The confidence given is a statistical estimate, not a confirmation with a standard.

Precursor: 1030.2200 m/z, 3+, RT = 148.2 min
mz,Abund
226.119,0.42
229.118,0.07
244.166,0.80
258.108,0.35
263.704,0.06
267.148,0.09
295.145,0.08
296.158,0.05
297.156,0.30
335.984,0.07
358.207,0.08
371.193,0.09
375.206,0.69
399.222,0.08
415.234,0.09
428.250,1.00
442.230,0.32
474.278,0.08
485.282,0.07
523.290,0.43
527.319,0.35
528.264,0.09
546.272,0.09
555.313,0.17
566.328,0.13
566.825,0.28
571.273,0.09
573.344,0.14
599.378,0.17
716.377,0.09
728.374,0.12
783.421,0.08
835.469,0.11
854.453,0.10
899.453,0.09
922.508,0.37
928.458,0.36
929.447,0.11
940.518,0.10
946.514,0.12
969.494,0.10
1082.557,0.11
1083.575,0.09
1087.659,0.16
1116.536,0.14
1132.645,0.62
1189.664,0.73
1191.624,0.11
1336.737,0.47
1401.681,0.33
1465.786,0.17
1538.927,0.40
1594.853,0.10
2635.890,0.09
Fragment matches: 229.118 (int(ID)), 244.166 (y2+), 258.108 (int(QE)), 371.193 (int(LQE)), 375.206 (y3+), 399.222 (b4+), 415.234 (int(FGPI)), 442.230 (int(EALQ)), 474.278 (y4+), 527.319 (a6+), 555.313 (b6+), 566.825 (y10++), 573.344 (y5+), 783.421 (b8+), 835.469 (y7+), 854.453 (b9+), 922.508 (y8+), 969.494 (b10+), 1132.645 (y10+), 1189.664 (y11+), 1336.737 (y12+), 1465.786 (y13+)
ID: GLIDGVVEADLVEALQEFGPISYVVVMPK picked at isotope +1 - 0.90
Theoretical neutral mass: 3086.6250 Da
Share of listed intensity explained: 52%
Bond coverage: 15 of 28
Taxon: Homo sapiens
Observed mass: 3087.638 Da (M+1 peak)
Residues whose order the peaks leave open: G1-D4, G5-V6, V7-E8, L11-Q16, P20-I21, Y23-V24, P28-K29

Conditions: The sample analysed here came from Homo sapiens. The sample: material: cord blood-derived erythroid cells; fraction: SCX fraction 4; method: Q Exactive, label-free. The sample was digested using trypsin. Peptides were fragmented with HCD.